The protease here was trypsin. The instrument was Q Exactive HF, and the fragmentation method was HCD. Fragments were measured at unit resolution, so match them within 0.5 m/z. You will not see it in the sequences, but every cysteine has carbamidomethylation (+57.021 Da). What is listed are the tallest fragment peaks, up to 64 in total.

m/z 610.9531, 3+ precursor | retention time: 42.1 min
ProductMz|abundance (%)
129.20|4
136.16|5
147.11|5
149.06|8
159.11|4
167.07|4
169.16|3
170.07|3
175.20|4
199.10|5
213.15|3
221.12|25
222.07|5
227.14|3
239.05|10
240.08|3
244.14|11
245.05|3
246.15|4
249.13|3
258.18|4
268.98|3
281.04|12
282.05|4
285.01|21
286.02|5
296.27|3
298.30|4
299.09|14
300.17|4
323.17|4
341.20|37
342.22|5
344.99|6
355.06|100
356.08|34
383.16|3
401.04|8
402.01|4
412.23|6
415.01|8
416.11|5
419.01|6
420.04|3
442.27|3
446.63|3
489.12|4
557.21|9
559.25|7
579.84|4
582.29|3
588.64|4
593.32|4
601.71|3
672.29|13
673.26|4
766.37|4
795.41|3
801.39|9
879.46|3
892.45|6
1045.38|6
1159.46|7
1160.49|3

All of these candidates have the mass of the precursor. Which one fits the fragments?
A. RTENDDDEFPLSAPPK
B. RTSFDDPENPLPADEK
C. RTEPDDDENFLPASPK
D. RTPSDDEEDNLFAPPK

D (RTPSDDEEDNLFAPPK). How many b and y ions match? 7 for A, 10 for B, 8 for C and 17 for D.

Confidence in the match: 98%
Identified fragments: 147.11 (y1); 227.14 (y2-NH3); 244.14 (y2); 258.18 (b2); 323.17 (y3-H2O); 341.20 (y3); 355.06 (b3); 356.08 (b3 M+1); 412.23 (y4); 557.21 (b5); 559.25 (y5); 672.29 (b6 or y6); 801.39 (b7); 1045.38 (b9)